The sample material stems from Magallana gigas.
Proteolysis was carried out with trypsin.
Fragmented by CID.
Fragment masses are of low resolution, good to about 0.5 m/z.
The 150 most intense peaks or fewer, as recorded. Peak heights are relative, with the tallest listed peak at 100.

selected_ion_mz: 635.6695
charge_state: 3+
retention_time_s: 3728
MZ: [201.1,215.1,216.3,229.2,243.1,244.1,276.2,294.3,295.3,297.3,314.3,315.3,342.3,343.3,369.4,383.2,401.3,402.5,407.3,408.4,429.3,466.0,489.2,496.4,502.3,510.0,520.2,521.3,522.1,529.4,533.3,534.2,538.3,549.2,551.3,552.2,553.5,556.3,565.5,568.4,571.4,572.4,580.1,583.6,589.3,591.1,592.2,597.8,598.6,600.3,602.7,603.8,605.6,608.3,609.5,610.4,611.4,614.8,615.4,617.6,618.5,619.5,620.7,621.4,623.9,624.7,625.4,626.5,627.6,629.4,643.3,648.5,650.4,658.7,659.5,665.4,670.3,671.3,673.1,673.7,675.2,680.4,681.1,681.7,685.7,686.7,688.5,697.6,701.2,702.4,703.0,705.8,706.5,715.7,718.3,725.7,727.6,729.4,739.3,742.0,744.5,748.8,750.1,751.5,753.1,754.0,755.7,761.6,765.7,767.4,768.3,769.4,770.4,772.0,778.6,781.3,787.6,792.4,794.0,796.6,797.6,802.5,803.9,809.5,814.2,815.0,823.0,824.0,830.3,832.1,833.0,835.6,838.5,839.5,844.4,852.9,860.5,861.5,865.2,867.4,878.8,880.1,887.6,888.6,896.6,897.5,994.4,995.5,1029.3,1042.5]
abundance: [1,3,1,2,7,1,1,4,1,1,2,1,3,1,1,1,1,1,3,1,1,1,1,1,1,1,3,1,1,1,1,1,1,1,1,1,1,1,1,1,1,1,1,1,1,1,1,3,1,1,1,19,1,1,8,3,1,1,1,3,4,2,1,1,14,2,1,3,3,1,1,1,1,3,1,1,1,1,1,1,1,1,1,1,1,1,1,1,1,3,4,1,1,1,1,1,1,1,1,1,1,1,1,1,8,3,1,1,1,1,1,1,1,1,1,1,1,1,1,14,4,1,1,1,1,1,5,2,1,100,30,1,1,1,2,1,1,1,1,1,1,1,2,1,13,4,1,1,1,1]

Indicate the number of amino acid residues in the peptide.
Its length is 17 residues.

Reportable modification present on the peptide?
No, there is none to report.

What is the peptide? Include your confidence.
{"IEASTSVPEREPISVYK": "98%"}

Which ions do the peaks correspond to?
658.7 -> y_11²⁺, 702.4 -> y_12²⁺, 753.1 -> y_13²⁺, 796.6 -> y_14²⁺, 832.1 -> y_15²⁺, 896.6 -> y_16²⁺, 243.1 -> b_2, 823.0 -> y_15-H2O²⁺, 887.6 -> y_16-H2O²⁺, 215.1 -> a_2, 609.5 -> y_10²⁺ or y_5

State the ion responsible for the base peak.
m/z 832.1 is due to y_15²⁺, that is, the last 15 residues (ASTSVPEREPISVYK), charge 2+.

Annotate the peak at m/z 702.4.
The ion y_12²⁺ gives the peak at m/z 702.4; it corresponds to the last 12 residues (SVPEREPISVYK), charge 2+.

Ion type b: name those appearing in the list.
b2.

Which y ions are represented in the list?
y11, y12, y13, y14, y15 and y16.